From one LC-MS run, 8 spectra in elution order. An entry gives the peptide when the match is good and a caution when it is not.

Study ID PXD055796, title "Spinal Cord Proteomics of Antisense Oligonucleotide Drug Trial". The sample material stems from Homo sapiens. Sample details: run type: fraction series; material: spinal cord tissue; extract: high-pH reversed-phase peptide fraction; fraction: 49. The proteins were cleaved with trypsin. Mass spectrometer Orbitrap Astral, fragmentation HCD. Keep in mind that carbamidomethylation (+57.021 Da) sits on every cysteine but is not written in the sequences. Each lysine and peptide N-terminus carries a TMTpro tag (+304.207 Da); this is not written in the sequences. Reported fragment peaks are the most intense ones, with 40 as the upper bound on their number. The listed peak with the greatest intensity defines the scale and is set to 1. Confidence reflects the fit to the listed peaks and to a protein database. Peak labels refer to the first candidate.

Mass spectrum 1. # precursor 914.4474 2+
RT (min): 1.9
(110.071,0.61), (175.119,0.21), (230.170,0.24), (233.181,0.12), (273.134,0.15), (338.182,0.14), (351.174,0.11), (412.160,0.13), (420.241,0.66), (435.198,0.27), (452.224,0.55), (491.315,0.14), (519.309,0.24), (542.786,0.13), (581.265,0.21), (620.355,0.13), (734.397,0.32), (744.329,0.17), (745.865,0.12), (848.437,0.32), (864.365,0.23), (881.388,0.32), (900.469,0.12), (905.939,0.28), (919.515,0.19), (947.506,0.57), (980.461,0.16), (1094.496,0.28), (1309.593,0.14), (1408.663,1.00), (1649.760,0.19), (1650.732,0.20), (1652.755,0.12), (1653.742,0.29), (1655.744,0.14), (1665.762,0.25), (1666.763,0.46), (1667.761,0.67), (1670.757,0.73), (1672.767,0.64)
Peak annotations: 175.119 = y1 +R, 338.182 = y2 +Y, 452.224 = y3 +N, 581.265 = y4 +E, 744.329 = y5 +Y, 881.388 = y6 +H, 980.461 = y7 +V, 1094.496 = y8 +N, 1309.593 = y10 +TN, 1408.663 = y11 +V, 420.241 = b1 +D, 519.309 = b2 +V, 620.355 = b3 +T, 734.397 = b4 +N, 848.437 = b5 +N, 947.506 = b6 +V, 542.786 = b7²⁺ +H, 745.865 = b10²⁺ +YEN, 435.198 = y3-NH3, 864.365 = y6-NH3, 491.315 = a2, 919.515 = a6, 905.939 = prec-NH3²⁺, 351.174 = internal NVH, 110.071 = Imm-H
Best match: DVTNNVHYENYR, probability 99%
Chemical formula: C73[13C]7H119N21[15N]2O26 | Calculated mass: 1826.8872 Da | Precursor error: -3.8 ppm | Neutral mass: 1826.880 Da | Residues the ladder does not order: none

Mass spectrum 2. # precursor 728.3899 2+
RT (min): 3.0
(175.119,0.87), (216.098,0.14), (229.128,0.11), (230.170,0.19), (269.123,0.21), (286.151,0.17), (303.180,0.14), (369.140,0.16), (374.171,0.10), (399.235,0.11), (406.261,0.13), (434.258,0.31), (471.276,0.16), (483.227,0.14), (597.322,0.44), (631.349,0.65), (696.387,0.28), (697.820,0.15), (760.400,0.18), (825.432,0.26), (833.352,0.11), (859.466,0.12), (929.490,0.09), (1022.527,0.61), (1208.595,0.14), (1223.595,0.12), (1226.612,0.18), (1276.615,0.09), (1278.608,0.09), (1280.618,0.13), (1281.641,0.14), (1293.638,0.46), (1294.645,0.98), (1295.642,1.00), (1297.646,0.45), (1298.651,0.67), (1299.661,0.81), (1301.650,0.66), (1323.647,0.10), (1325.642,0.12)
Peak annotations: 175.119 = y1 +R, 303.180 = y2 +Q, 631.349 = y5 +SQL, 760.400 = y6 +E, 859.466 = y7 +V, 1022.527 = y8 +Y, 434.258 = b1 +E, 597.322 = b2 +Y, 696.387 = b3 +V, 825.432 = b4 +E, 1281.641 = b8, 286.151 = y2-NH3, 399.235 = y3-NH3, 406.261 = a1
Best match: EYVESQLQR, probability 99%
Chemical formula: C57[13C]7H103N15[15N]2O21 | Calculated mass: 1454.7690 Da | Precursor error: -2.6 ppm | Neutral mass: 1454.765 Da | Residues the ladder does not order: S5-L7

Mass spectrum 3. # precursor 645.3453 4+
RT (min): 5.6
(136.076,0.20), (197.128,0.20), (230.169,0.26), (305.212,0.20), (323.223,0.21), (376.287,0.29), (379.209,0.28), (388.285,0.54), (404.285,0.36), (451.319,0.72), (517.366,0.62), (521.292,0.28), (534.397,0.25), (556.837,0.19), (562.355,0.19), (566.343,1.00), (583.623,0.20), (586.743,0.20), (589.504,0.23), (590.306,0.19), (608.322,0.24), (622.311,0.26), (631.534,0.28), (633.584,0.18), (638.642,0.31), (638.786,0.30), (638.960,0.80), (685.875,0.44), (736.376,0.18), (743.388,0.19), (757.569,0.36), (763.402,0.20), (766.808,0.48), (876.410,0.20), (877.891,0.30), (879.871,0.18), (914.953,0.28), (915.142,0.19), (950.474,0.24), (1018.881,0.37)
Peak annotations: 451.319 = y1 +K, 566.343 = y2 +D, 521.292 = b2 +DT, 608.322 = b3 +S, 736.376 = b4 +Q, 685.875 = b7²⁺ +SDK, 743.388 = b8²⁺ +D, 914.953 = b11²⁺ +LDD, 950.474 = b12²⁺ +A, 590.306 = b3-H2O, 305.212 = intact tag
Best match: DTSQSDKDLDDALDK, probability 99%
Chemical formula: C90[13C]21H183N21[15N]6O41 | Calculated mass: 2577.3591 Da | Precursor error: -2.7 ppm | Neutral mass: 2577.352 Da | Residues the ladder does not order: D1-T2, S5-K7, L9-D11

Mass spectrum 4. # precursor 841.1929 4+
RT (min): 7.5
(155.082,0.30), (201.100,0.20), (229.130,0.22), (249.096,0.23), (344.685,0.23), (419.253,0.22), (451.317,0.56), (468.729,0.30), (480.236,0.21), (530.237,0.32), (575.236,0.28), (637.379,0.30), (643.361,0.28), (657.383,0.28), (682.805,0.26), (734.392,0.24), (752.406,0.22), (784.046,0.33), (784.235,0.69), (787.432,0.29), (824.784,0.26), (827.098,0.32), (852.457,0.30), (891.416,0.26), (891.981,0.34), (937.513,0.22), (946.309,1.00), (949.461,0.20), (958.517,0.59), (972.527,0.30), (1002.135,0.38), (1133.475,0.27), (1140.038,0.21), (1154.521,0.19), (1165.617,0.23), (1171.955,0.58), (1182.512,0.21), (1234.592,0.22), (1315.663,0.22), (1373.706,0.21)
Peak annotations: 451.317 = y1 +K, 637.379 = y3 +GE, 752.406 = y4 +D, 657.383 = y6²⁺ +EK, 787.432 = y8²⁺ +PY, 958.517 = y11²⁺ +VNE, 419.253 = b1 +N, 949.461 = b7, 1234.592 = b10 +GVE, 734.392 = y4-H2O, 1315.663 = b11-H2O
Best match: NETGGGEGVEVLVNEPYEKDGEK, probability 90%
Chemical formula: C127[13C]21H236N30[15N]6O51 | Calculated mass: 3360.7507 Da | Precursor error: -2.4 ppm | Neutral mass: 3360.742 Da | Residues the ladder does not order: E2-E7, G8-E10, V11-L12, V13-E15, P16-Y17, E18-K19, G21-E22

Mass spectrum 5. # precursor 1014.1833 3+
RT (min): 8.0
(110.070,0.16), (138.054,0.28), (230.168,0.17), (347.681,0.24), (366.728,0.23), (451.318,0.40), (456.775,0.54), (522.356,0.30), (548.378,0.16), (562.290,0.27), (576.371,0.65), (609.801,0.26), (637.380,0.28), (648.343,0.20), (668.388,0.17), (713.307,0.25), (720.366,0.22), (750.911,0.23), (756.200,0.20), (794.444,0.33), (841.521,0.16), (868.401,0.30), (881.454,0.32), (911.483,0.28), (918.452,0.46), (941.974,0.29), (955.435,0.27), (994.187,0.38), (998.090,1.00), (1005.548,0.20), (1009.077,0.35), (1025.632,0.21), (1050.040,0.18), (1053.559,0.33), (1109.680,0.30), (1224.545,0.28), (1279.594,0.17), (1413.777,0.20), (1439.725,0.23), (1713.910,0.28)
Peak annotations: 451.318 = y1 +K, 522.356 = y2 +A, 637.380 = y3 +D, 881.454 = y5 +DE, 562.290 = y7²⁺ +IE, 1439.725 = y10 +NTT, 720.366 = y10²⁺, 576.371 = b3 +GTL, 841.521 = b6 +PPA, 1025.632 = b8 +AL, 548.378 = a3
Best match: GTLPPAALESSDSANTTIEDEDAK, probability 90%
Chemical formula: C116[13C]14H212N28[15N]4O50 | Calculated mass: 3039.5381 Da | Precursor error: -3.3 ppm | Neutral mass: 3039.528 Da | Residues the ladder does not order: G1-L3, P4-A6, A7-L8, E9-A14, N15-T17, I18-E19, D20-E21

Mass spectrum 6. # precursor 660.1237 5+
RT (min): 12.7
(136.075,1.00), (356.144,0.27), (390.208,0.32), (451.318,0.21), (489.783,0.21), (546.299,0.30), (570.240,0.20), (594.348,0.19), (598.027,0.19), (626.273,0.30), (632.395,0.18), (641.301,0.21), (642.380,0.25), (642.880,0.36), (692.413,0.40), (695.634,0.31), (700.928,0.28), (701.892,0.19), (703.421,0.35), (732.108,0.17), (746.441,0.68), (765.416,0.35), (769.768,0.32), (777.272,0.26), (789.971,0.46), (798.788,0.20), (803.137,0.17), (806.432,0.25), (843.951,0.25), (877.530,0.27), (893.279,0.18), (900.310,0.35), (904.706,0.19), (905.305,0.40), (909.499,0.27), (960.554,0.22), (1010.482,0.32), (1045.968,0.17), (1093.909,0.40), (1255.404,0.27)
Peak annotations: 390.208 = y3 +SQR, 546.299 = y5 +GV, 632.395 = b3 +VLD, 746.441 = b4 +N, 909.499 = b5 +Y, 356.144 = internal PEE, 570.240 = internal PEEVD, 136.075 = Imm-Y
Best match: VLDNYLTSPLPEEVDETSAEDEGVSQR, probability 60%; alternatively another sequence or form, probability 40%
Neutral mass: 3295.582 Da

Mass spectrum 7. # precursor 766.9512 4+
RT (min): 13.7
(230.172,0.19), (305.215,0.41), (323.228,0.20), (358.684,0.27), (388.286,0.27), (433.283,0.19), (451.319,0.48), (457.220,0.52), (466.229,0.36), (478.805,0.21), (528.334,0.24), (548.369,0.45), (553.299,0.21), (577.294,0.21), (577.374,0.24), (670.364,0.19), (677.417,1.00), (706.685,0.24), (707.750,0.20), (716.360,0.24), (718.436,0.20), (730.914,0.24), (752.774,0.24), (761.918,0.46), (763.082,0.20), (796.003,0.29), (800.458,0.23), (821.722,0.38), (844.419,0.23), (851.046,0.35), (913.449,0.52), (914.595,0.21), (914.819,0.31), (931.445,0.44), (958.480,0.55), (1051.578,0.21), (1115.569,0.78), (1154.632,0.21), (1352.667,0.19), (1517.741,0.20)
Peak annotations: 451.319 = y1 +K, 677.417 = y3 +PE, 796.003 = y9²⁺, 553.299 = b2 +M[+15.9949]T, 716.360 = b3 +Y, 844.419 = b4 +Q, 931.445 = b5 +S, 1115.569 = b7 +IA, 913.449 = b5-H2O, 1051.578 = b7-CH4SO, 305.215 = intact tag
Best match: M[+15.9949]TYQSIAIVFGPTLLKPEK, probability 90%
Chemical formula: C124[13C]21H237N25[15N]6O37S | Calculated mass: 3063.7864 Da | Precursor error: -3.5 ppm | Neutral mass: 3063.776 Da | Residues the ladder does not order: M1-T2, I6-A7, I8-F10, G11-K16, P17-E18

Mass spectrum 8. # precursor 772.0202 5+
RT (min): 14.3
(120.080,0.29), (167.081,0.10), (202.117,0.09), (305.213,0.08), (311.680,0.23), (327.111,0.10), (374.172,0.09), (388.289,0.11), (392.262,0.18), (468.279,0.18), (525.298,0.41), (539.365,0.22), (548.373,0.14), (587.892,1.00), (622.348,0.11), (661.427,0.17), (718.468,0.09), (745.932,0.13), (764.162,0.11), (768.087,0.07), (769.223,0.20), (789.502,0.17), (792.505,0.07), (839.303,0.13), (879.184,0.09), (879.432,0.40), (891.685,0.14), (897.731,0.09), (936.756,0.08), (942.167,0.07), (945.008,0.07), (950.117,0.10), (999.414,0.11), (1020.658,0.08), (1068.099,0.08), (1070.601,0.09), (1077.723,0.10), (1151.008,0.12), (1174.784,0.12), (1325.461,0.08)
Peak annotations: 548.373 = y2 +PK, 1077.723 = y4 +PK, 539.365 = y4²⁺, 1174.784 = y5 +P, 587.892 = y5²⁺, 392.262 = y5³⁺, 661.427 = y6²⁺ +F, 468.279 = b1 +Y, 525.298 = b2 +G, 622.348 = b3 +P, 879.432 = b5 +PC, 374.172 = internal PEF, 120.080 = Imm-F, 305.213 = intact tag
Best match: YGPPCPSCPAPEFLGGPSVFLFPPKPK, probability 90%
Chemical formula: C164[13C]21H278N34[15N]6O44S2 | Calculated mass: 3855.0714 Da | Precursor error: -1.7 ppm | Neutral mass: 3855.065 Da | Residues the ladder does not order: P4-C5, P6-L21, P24-K25, P26-K27